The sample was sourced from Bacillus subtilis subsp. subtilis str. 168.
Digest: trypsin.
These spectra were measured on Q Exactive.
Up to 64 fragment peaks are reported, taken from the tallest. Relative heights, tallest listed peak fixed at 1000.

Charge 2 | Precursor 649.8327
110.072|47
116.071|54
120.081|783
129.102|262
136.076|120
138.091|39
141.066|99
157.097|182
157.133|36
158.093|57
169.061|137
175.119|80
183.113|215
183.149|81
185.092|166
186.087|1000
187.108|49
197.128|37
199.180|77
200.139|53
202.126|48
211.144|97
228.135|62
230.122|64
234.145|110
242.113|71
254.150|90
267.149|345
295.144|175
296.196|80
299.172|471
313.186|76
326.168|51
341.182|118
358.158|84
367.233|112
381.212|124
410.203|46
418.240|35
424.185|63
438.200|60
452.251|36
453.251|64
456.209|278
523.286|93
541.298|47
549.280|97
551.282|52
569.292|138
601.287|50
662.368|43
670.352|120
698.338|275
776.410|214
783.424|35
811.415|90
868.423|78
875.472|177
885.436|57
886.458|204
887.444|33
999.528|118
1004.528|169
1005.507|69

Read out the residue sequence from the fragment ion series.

The neutral mass calculated from the precursor m/z 649.8327 and charge 2+ is 1297.651 Da.

y ions in order from the C-terminus, measured from water plus a proton (19.018):
y1 175.119: +156.101 = R
y? 418.240: +243.121 = a gap that may be D + K, or R + S (this step gives no order)
y? 549.280: +131.040 = M
y? 662.368: +113.088 = L/I
y? 776.410: +114.042 = N
y? 875.472: +99.062 = V
y? 1004.528: +129.056 = E
Taking the last y ion from MH+ leaves 294.13 = perhaps F + F

The b ions, taken from the N-terminus, build up from a proton (1.007):
b2 295.144: +294.137 = perhaps F + F
b3 424.185: +129.041 = E

These steps get as far as <gap 294.137>EVNLM<gap 243.121>R, leaving the gaps open. Read L as L or I.

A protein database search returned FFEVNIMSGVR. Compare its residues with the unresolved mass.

294.137: FF, 294.137 by calculation
243.121: SGV, 243.122 by calculation
Total: 1297.649 Da calculated, 1297.651 Da from the precursor.

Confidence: 99%
Ion assignments:
Imm-F	120.081
y1-17	158.093
y1	175.119
a2	267.149
b2	295.144
y4	418.240
b3	424.185
y5	549.280
y6	662.368
y7	776.410
y8	875.472
y9	1004.528